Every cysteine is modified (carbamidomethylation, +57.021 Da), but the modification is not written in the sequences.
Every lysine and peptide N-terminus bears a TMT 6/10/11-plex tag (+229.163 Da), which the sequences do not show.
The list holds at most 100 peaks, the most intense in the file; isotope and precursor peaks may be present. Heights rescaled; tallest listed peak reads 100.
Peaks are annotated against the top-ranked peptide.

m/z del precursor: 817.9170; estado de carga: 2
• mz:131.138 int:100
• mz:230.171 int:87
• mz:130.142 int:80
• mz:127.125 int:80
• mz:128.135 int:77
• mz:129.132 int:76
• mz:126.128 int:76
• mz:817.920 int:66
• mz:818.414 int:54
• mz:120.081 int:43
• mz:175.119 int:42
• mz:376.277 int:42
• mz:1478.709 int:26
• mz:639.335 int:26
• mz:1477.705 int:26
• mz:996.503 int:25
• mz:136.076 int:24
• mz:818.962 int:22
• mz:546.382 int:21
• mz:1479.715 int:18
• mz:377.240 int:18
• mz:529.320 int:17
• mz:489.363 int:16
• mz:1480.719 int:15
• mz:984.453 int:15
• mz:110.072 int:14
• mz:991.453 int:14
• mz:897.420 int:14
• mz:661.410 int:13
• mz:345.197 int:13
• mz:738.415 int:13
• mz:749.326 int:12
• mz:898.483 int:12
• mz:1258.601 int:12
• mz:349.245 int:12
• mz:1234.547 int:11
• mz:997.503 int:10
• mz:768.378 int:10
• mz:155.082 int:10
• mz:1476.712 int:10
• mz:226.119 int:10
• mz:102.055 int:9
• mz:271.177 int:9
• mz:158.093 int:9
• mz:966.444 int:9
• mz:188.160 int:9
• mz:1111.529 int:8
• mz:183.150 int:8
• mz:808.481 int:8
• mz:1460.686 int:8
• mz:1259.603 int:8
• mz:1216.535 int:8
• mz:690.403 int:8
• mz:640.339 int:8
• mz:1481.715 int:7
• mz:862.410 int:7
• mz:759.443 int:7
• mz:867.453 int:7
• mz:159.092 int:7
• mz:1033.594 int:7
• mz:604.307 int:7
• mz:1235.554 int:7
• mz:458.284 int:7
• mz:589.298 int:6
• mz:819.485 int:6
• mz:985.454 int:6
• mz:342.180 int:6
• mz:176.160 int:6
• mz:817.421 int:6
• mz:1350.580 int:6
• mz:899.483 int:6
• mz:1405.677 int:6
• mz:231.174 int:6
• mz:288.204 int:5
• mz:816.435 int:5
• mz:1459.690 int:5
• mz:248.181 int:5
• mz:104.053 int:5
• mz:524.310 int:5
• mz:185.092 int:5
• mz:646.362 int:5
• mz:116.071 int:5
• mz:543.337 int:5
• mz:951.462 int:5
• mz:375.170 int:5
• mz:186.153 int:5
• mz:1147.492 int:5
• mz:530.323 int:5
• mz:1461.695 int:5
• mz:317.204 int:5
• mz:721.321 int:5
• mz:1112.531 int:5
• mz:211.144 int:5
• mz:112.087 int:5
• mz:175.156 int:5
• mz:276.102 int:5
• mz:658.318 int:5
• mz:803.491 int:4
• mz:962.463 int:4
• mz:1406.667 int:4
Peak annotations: 175.12 = y1+; 288.20 = y2+; 738.42 = y6+; 867.45 = y7+; 996.50 = y8+; 1111.53 = y9+; 1258.60 = y10+; 377.24 = b1+; 524.31 = b2+; 639.34 = b3+; 768.38 = b4+; 897.42 = b5+; 984.45 = b6+; 1234.55 = b8+; 158.09 = y1-NH3+; 271.18 = y2-NH3+; 966.44 = b6-H2O+; 1216.54 = b8-H2O+; 349.25 = a1+; 817.92 = precursor++; 102.06 = immonium E; 112.09 = immonium R-NH3; 120.08 = immonium F; 136.08 = immonium Y; 230.17 = whole tag; 126.13 = reporter ion; 127.13 = reporter ion; 128.14 = reporter ion; 129.13 = reporter ion; 130.14 = reporter ion; 131.14 = reporter ion; 231.17 = whole tag isotope; 640.34 = b3+ isotope; 985.45 = b6+ isotope; 997.50 = y8+ isotope; 1112.53 = y9+ isotope; 1235.55 = b8+ isotope; 1259.60 = y10+ isotope
Match: FFDEESYSLLR [confident]
PTMs: only the fixed ones; Molecular formula: C73[13C]4H112N15[15N]O23; From protein: Translocon-associated protein subunit delta (SSR4, P51571); Taxon: Homo sapiens; Observed mass: 1633.819 Da; Residues whose order the peaks leave open: Y7-S8

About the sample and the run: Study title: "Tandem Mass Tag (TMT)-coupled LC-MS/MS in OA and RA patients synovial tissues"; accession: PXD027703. The sample was prepared from Homo sapiens. Proteolysis: trypsin. The instrument in this experiment was Q Exactive; ions were fragmented by HCD.